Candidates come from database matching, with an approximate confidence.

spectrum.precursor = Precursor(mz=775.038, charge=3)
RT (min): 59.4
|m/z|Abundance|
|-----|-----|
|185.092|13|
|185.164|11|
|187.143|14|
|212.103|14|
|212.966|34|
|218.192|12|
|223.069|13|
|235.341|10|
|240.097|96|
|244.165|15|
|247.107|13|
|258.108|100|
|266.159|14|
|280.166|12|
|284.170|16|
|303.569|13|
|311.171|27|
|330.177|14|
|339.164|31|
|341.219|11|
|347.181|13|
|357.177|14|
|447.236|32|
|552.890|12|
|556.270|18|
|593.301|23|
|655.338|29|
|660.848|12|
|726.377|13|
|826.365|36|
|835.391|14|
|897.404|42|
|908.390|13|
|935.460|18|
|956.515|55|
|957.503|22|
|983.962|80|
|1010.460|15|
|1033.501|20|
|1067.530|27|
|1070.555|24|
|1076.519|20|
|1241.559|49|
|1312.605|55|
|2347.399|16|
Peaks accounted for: 284.170 y2, 447.236 y3, 826.365 y6, 897.404 y7, 1067.530 y9, 1241.559 y10, 1312.605 y11, 835.391 y15²⁺, 935.460 y17²⁺, 983.962 y18²⁺, 1033.501 y19²⁺, 258.108 b2, 357.177 b3, 266.159 y2-H2O, 240.097 b2-H2O, 339.164 b3-H2O, 185.092 internal-PS, 556.270 internal-PSLGSN
Proposed sequence: EQVPSLGSNVAC(+71.04)GLAYTDYHK
Probability: 99%
Chemical formula: C101H155N27O34S; Monoisotopic mass: 2322.0950 Da; Intensity explained: 58%; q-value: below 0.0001; Order not shown by the fragments: E1-Q2, S5-L6, G7-V10, G13-L14, Y16-D18, H20-K21

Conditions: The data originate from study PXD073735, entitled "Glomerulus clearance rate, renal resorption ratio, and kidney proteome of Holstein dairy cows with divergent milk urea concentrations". Sampled organism(s): Bos taurus. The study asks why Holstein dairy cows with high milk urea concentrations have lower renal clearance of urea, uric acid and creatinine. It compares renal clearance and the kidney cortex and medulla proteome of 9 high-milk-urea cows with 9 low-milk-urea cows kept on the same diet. Conditions of this sample: strain: German Holstein; material: kidney cortex and medulla; medium: total mixed ration, 15% crude protein. The sample was digested using trypsin. Tandem mass spectra were obtained on Q Exactive HF.